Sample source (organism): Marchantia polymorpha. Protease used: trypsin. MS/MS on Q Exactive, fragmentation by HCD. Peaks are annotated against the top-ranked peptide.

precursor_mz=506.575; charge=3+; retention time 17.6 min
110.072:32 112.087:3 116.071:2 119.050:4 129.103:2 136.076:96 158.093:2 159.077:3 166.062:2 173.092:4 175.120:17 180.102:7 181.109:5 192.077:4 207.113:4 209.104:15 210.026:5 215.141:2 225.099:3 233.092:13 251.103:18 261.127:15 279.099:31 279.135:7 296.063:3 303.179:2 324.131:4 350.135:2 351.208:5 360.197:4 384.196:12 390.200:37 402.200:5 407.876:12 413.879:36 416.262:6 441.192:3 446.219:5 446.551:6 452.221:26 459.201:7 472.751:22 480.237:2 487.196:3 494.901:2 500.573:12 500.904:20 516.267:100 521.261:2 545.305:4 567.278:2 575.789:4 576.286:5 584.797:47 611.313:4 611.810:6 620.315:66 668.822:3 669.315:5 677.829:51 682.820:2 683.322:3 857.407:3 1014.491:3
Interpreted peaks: 110.072 is H immonium; 112.087 is R-NH3 immonium; 136.076 is Y immonium; 158.093 is y1-NH3+; 175.120 is y1+; 181.109 is int(AH-CO); 209.104 is int(AH); 225.099 is int(HS); 251.103 is a2+; 279.099 is b2+; 303.179 is y2+; 324.131 is int(DAH); 350.135 is b3+; 351.208 is y5++; 390.200 is y10+++; 413.879 is y11+++; 416.262 is y3+; 452.221 is y12+++; 459.201 is a4+; 472.751 is y8++; 487.196 is b4+; 500.573 is precursor-H2O+++; 500.904 is precursor-NH3+++; 516.267 is y9++; 545.305 is y4+; 575.789 is y10-H2O++; 576.286 is y10-NH3++; 584.797 is y10++; 611.313 is y11-H2O++; 620.315 is y11++; 668.822 is y12-H2O++; 669.315 is y12-NH3++; 677.829 is y12++; 1014.491 is y9-NH3+
Leading candidate: YDAHSGGEREIQR - 99%
Mods: none
Calculated monoisotopic mass: 1516.7019 Da
Cleavages seen: 10 of 12
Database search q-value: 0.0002
Taxon: Marchantia polymorpha
Measured neutral mass: 1516.703 Da
Stretches of unproven order: G6-E8